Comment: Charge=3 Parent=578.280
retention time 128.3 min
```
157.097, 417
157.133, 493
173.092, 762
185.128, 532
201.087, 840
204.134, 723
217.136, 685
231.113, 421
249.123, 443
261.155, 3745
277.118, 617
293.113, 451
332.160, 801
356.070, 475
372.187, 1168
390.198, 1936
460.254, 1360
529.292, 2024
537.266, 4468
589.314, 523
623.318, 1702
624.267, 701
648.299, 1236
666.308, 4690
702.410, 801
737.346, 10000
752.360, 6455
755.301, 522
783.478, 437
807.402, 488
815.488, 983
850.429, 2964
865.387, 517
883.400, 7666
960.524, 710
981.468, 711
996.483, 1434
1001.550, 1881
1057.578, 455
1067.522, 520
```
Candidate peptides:
  KPAYYEMLAEFEGGK 99%
Modified residues: none
Share of listed intensity explained: 85%
Backbone bonds with an ion: 10 of 14
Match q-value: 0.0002
Observed mass: 1731.818 Da
Termini: one end was not made by the enzyme
Peaks accounted for:
```
157.097, 417 ?
157.133, 493 internal LA-CO
173.092, 762 internal AE-CO
185.128, 532 internal LA
201.087, 840 internal AE
204.134, 723 y2
217.136, 685 ?
231.113, 421 ?
249.123, 443 internal EF-CO
261.155, 3745 y3
277.118, 617 internal EF
293.113, 451 internal YE
332.160, 801 internal PAY
356.070, 475 ?
372.187, 1168 y4-H2O
390.198, 1936 y4
460.254, 1360 b4
529.292, 2024 ?
537.266, 4468 y5
589.314, 523 ?
623.318, 1702 b5
624.267, 701 internal PAYYE
648.299, 1236 y6-H2O
666.308, 4690 y6
702.410, 801 ?
737.346, 10000 y7
752.360, 6455 b6
755.301, 522 internal PAYYEM
783.478, 437 ?
807.402, 488 ?
815.488, 983 ?
850.429, 2964 y8
865.387, 517 b7-H2O
883.400, 7666 b7
960.524, 710 ?
981.468, 711 y9
996.483, 1434 b8
1001.550, 1881 ?
1057.578, 455 ?
1067.522, 520 b9
```

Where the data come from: Species: Aquifex aeolicus. Sample conditions: strain: VF5; material: cells; medium: SME mineral medium with thiosulfate under H2/CO2; time: late exponential phase; extract: total protein extract (5% SDS), S-Trap digestion. Proteins were digested with trypsin. Spectra from Q Exactive, fragmentation method HCD.